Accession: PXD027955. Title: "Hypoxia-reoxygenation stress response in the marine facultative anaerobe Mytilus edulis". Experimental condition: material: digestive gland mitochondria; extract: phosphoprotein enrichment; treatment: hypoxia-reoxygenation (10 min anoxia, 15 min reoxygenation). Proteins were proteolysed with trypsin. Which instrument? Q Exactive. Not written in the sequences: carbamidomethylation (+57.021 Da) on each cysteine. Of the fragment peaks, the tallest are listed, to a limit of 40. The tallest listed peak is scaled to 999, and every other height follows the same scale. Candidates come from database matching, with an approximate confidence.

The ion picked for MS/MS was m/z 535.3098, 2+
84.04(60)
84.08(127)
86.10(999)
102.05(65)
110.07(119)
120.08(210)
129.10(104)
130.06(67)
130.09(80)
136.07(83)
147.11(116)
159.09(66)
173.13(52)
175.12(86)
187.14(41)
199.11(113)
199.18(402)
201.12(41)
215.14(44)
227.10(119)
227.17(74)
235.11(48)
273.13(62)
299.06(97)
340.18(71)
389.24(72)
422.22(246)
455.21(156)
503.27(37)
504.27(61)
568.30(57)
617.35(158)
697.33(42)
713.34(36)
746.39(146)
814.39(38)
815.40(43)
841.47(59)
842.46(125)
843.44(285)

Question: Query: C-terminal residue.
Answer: That is lysine (K).

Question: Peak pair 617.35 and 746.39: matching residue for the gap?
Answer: The spacing comes out at 129.04. That corresponds to glutamate (E), residue mass 129.04.

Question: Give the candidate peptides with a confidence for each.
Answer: LLPELDLEK
How sure: 99%

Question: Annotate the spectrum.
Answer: 84.04 is imm E-H2O; 84.08 is imm K-NH3; 86.10 is imm L/I; 102.05 is imm E; 129.10 is y1-H2O; 130.09 is y1-NH3; 147.11 is y1; 199.11 is int. PE-CO; 199.18 is a2; 227.10 is int. PE; 227.17 is b2; 340.18 is int. LPE; 389.24 is y3; 422.22 is y7++; 455.21 is int. PELD; 504.27 is y4; 568.30 is int. PELDL; 617.35 is y5; 697.33 is int. PELDLE; 746.39 is y6; 843.44 is y7